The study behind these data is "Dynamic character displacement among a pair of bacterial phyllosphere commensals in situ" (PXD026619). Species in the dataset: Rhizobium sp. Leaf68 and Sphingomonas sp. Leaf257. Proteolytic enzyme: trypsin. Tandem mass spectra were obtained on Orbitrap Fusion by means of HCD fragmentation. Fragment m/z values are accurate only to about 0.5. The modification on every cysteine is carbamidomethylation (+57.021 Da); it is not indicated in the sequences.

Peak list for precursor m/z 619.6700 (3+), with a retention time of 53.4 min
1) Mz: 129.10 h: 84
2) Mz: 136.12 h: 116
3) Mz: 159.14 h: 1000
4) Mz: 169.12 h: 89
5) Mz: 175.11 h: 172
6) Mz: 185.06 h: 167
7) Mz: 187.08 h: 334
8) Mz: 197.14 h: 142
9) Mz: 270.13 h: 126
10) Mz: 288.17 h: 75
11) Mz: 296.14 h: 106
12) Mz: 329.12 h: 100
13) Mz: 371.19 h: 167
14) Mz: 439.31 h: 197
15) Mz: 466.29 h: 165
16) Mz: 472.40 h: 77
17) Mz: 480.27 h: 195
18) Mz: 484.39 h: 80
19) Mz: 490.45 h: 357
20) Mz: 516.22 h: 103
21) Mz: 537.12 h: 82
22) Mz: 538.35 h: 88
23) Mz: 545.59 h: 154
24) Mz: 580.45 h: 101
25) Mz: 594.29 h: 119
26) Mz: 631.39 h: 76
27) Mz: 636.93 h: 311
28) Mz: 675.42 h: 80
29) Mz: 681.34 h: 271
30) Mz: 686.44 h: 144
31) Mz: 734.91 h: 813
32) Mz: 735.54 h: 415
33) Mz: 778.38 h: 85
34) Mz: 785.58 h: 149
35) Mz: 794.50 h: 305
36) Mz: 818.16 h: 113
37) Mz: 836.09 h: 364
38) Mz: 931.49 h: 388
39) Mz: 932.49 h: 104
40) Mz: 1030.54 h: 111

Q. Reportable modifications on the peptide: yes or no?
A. The answer is no.

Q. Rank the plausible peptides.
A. SVTTPVIEVHLSNPHAR (very high)

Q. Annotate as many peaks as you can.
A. 175.11 (y(1) +R), 480.27 (y(4) +PHA), 594.29 (y(5) +N), 681.34 (y(6) +S), 794.50 (y(7) +L), 931.49 (y(8) +H), 466.29 (y(8)++), 1030.54 (y(9) +V), 516.22 (y(9)++), 580.45 (y(10)++ +E), 636.93 (y(11)++ +I), 686.44 (y(12)++ +V), 734.91 (y(13)++ +P), 490.45 (y(13)+++), 785.58 (y(14)++ +T), 836.09 (y(15)++ +T), 187.08 (b(2) +SV), 288.17 (b(3) +T), 484.39 (y(13)-H2O+++), 169.12 (b(2)-H2O), 270.13 (b(3)-H2O), 371.19 (b(4)-H2O), 159.14 (a(2)), 932.49 (y(8) isotope)

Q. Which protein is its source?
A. 3-dehydroquinate dehydratase (aroQ, A0ABU5LSM5, Sphingomonas sanguinis), residues 93 to 109.

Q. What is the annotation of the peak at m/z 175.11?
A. m/z 175.11 corresponds to y(1), i.e. the last residue (R), charge 1+.

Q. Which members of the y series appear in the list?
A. y1, y4, y5, y6, y7, y8, y9, y10, y11, y12, y13, y14 and y15.